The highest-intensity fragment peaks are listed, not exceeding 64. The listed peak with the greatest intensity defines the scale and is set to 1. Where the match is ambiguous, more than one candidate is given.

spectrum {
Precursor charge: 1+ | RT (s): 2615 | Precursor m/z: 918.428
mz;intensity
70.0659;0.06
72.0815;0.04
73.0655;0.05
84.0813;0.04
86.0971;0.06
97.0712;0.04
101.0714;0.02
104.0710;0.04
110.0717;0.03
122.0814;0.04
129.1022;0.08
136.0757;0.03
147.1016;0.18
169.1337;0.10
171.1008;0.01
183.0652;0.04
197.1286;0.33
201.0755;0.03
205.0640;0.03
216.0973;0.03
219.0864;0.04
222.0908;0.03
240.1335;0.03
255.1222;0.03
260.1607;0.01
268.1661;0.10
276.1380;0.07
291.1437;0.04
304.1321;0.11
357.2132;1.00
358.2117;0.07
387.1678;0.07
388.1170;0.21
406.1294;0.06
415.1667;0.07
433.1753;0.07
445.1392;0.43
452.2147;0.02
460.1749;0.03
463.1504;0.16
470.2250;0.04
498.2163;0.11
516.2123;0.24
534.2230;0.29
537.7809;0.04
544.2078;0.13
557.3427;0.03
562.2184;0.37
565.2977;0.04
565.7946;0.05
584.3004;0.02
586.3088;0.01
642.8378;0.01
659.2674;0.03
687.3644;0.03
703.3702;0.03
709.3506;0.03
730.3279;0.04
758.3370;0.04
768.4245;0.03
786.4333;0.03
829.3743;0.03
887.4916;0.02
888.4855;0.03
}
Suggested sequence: EEM[Oxidation]GVPVAA (0.99)
Calculated mass: 917.4164 Da
Bonds covered: 6 of 8
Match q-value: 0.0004
Protein: HAUS augmin-like complex subunit 5 (HAUS5, O94927)
Location: 16-24
Species: Homo sapiens
Stretches of unproven order: E1-M3
Fragment matches: {"imm P": 70.07, "imm V": 72.08, "internal VP-CO": 169.13, "internal VP": 197.13, "internal M[Oxidation]G": 205.06, "y3": 260.16, "internal PVA": 268.17, "internal M[Oxidation]GV": 304.13, "y4": 357.21, "b3": 406.13, "internal EM[Oxidation]GV": 433.18, "b4-H2O": 445.14, "b4": 463.15, "b5-CH4SO": 498.22, "a5": 534.22, "b5-H2O": 544.21, "b5": 562.22, "b6": 659.27, "b7": 758.34, "b8": 829.37}

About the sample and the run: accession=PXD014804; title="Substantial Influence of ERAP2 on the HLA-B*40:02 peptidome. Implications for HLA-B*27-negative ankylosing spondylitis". Derived from Homo sapiens. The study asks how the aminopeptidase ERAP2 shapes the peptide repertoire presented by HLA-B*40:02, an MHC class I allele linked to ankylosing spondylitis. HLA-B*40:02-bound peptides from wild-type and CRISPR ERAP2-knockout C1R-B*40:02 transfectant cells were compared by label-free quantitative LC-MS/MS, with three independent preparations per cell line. Recorded for this sample: strain: HMy2.C1R transfected with HLA-B*40:02; material: B lymphoblastoid cells; extract: HLA class I-bound peptides (W6/32 immunoaffinity, acid elution). These are peptides measured without any protease digest. Setup: Q Exactive, HCD.